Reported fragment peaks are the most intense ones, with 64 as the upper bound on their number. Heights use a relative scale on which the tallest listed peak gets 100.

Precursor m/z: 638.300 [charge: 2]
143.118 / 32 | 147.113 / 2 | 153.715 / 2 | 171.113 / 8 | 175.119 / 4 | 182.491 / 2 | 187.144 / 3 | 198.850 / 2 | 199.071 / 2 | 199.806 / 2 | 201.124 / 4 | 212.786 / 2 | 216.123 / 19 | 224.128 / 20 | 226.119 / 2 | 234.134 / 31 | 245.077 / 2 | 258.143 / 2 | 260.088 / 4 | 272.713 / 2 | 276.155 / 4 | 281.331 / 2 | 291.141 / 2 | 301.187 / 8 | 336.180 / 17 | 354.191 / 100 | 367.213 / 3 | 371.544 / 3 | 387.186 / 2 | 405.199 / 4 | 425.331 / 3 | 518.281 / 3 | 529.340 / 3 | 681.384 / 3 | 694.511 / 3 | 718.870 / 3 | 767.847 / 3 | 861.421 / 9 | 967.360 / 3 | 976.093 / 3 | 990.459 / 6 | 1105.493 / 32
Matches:
  GIDEDDLLEEK	firm
Chemical formula: C53H86N12O24
Monoisotopic mass: 1274.5878 Da
Intensity explained: 29%
Backbone bonds with an ion: 7 of 10
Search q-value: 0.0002
Protein match: SPT3, SAGA and STAGA complex component (Supt3, B0QZW4)
Species: Mus musculus
Observed mass: 1274.585 Da
Assigned peaks:
a2	143.12
y9	1105.49
y7	861.42
b2	171.11
y8	990.46
y3	405.20
y2	276.16
y4	518.28
a3	258.14
y1	147.11
y3-H2O	387.19

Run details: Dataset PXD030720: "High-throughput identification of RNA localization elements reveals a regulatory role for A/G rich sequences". Taxon: Mus musculus. Experimental condition: material: RNA pull-down eluate from differentiated neuronal cell lysate; extract: desthiobiotinylated RNA affinity purification. The proteins were cleaved with trypsin. Tandem mass spectra were obtained on Q Exactive HF. Note that fragments of known charge are reported as if singly charged.